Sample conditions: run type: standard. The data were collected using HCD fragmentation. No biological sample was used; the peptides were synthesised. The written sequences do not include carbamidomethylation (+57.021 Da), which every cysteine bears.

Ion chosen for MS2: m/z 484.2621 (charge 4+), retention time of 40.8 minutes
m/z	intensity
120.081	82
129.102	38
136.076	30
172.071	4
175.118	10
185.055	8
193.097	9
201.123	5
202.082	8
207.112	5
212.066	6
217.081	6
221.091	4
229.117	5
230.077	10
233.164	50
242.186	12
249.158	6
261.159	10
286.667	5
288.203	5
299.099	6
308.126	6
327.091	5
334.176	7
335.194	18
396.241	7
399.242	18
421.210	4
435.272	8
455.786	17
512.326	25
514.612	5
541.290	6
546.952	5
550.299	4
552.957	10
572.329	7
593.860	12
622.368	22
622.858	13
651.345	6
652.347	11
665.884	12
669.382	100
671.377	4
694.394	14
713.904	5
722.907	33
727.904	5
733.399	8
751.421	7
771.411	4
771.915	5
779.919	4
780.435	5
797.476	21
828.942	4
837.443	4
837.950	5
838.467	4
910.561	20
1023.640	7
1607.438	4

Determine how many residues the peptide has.
A total of 17 residues.

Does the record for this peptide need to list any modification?
None.

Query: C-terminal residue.
Arginine, written R.

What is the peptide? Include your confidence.
1) FLDNGGSGYILKPHFLR | 0.99

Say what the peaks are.
120.081 Imm-F
136.076 Imm-Y
172.071 internal NG
175.118 y(1)
193.097 internal GY-CO
201.123 internal LD-CO
202.082 internal GGS
221.091 internal GY
229.117 internal LD
230.077 internal DN
233.164 a(2)
242.186 internal LK
261.159 b(2)
286.667 y(4) 2+
288.203 y(2)
308.126 internal SGY
334.176 internal GYI
335.194 y(5) 2+
396.241 y(9) 3+
399.242 y(6) 2+
421.210 internal SGYI
435.272 y(3)
455.786 y(7) 2+
512.326 y(8) 2+
572.329 y(4)
593.860 y(9) 2+
622.368 y(10) 2+
665.884 y(11) 2+
669.382 y(5)
694.394 y(12) 2+
713.904 y(13)-H2O 2+
722.907 y(13) 2+
771.411 y(14)-NH3 2+
771.915 y(14)-NH3 2+ isotope
797.476 y(6)
837.443 y(15) 2+
837.950 y(15) 2+ isotope
910.561 y(7)
1023.640 y(8)